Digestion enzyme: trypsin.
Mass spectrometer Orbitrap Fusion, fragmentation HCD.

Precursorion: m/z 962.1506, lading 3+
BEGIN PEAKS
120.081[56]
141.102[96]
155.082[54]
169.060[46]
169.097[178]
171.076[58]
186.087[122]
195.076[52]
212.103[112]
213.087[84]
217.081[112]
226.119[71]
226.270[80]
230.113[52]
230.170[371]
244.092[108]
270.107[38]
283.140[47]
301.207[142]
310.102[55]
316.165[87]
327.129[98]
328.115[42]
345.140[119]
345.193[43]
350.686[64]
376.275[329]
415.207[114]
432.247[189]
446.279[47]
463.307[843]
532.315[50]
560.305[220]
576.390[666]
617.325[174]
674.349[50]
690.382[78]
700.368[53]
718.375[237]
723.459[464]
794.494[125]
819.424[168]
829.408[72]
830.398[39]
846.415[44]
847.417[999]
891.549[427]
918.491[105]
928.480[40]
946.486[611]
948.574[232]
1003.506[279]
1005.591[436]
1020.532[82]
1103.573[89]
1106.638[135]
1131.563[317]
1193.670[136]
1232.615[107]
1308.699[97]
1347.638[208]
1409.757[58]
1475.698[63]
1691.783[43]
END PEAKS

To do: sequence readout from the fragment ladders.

The precursor's neutral mass is 2883.430 Da, given m/z 962.1506 and charge 3+.

y series, reading in from the C-terminus, initial value water plus a proton (19.018):
y1 376.275: +357.257 = K(+229.16)
y2 463.307: +87.032 = S
y3 576.390: +113.083 = L/I
y4 723.459: +147.069 = F
y5 794.494: +71.035 = A
y6 891.549: +97.055 = P
y7 948.574: +57.025 = G
y8 1005.591: +57.017 = G
y9 1106.638: +101.047 = T
y10 1193.670: +87.032 = S
y11 1308.699: +115.029 = D
y12 1409.757: +101.058 = T
Spacing between the final y ion and MH+: 1474.68 = an unassigned stretch

b ladder, read from the N-terminal end, beginning with a proton (1.007):
b1 301.207: +300.200 = A with the terminal +229.16
b2 432.247: +131.040 = M
b3 560.305: +128.058 = Q
b4 617.325: +57.020 = G
b5 718.375: +101.050 = T
b6 847.417: +129.042 = E
b7 946.486: +99.069 = V
b8 1003.506: +57.020 = G
b9 1131.563: +128.057 = Q
b10 1232.615: +101.052 = T
b11 1347.638: +115.023 = D
b12 1475.698: +128.060 = Q
b14 1691.783: +216.085 = a gap (could be D + T, or E + S, in either order)

The match is the peptide [TMT6plex]-AMQGTEVGQTDQTDSTGGPAFLSK[TMT6plex]. Its calculated mass is 2883.433 Da. Telling L from I takes more than these masses.

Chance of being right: 0.99
What each peak is: 120.081 (imm(F)), 141.102 (internal PA-CO), 155.082 (internal GP), 169.097 (internal PA), 186.087 (internal QG), 212.103 (internal GGP), 217.081 (internal TD), 226.119 (internal GPA), 230.113 (internal QT), 230.170 (cleaved tag), 244.092 (internal DQ), 283.140 (internal GGPA), 301.207 (b1), 316.165 (internal PAF), 327.129 (internal QTD-H2O), 345.140 (internal QTD), 376.275 (y1), 432.247 (b2), 446.279 (y6(2+)), 463.307 (y2), 532.315 (a3), 560.305 (b3), 576.390 (y3), 617.325 (b4), 690.382 (a5), 700.368 (b5-H2O), 718.375 (b5), 723.459 (y4), 794.494 (y5), 819.424 (a6), 829.408 (b6-H2O), 830.398 (b6-NH3), 847.417 (b6), 891.549 (y6), 918.491 (a7), 928.480 (b7-H2O), 946.486 (b7), 948.574 (y7), 1003.506 (b8), 1005.591 (y8), 1103.573 (a9), 1106.638 (y9), 1131.563 (b9), 1193.670 (y10), 1232.615 (b10), 1308.699 (y11), 1347.638 (b11), 1409.757 (y12), 1475.698 (b12), 1691.783 (b14)